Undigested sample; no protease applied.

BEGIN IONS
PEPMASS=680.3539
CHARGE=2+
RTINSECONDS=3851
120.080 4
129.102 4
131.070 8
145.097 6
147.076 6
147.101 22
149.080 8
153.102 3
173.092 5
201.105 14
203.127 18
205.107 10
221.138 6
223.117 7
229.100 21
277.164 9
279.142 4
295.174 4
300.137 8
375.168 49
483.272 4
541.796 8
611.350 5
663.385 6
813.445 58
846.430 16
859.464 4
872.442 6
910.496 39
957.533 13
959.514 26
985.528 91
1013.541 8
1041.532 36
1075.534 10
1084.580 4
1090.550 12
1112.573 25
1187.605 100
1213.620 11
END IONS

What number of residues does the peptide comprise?
13 residues.

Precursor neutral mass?
1358.693 Da [(m/z − 1.00728) × 2].

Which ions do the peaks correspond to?
* 145.097 = a2
* 147.076 = y2
* 173.092 = b2
* 201.105 = int PM-CO
* 229.100 = int PM
* 300.137 = int PMA
* 375.168 = y4
* 541.796 = b10^2
* 846.430 = y8
* 872.442 = b8
* 957.533 = a9
* 959.514 = y9
* 985.528 = b9
* 1090.550 = y10
* 1187.605 = y11
* 1213.620 = b11

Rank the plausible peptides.
ATPMLMRALPMAG (firm)